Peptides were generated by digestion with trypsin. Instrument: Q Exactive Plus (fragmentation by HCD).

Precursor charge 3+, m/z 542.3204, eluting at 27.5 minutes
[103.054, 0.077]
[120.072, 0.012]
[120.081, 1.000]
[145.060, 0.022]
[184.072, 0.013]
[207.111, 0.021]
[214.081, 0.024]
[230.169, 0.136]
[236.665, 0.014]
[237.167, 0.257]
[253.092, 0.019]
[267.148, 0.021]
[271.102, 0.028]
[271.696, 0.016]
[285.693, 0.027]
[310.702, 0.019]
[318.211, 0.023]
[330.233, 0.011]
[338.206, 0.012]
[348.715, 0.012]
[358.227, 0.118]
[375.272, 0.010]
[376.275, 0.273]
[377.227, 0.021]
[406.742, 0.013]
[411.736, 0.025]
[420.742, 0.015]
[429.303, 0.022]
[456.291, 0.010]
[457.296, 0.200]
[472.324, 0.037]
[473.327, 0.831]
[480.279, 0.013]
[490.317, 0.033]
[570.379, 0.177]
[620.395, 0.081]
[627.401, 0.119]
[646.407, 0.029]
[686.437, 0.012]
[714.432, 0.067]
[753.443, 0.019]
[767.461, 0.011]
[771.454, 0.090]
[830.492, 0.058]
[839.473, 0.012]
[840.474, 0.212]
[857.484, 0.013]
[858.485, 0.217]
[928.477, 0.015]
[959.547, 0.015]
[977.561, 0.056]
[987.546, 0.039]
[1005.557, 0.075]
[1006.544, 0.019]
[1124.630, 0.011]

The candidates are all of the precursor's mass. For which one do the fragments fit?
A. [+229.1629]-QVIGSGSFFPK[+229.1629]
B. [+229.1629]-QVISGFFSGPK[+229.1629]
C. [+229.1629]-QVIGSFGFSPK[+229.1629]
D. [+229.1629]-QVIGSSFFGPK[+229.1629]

The answer is A. In terms of matched b and y ions, the counts are 14 for A, 7 for B, 8 for C and 8 for D.

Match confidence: 0.99
Assignments:
120.08: imm(F)
145.06: internal GS
230.17: tag ion
237.17: y2^2
310.70: y3^2
330.23: a1
358.23: b1
376.28: y1
429.30: a2
457.30: b2
473.33: y2
570.38: b3
620.40: y3
627.40: b4
686.44: a5
714.43: b5
753.44: b6-H2O
767.46: y4
771.45: b6
830.49: a7
840.47: b7-H2O
858.49: b7
977.56: a8
987.55: b8-H2O
1005.56: b8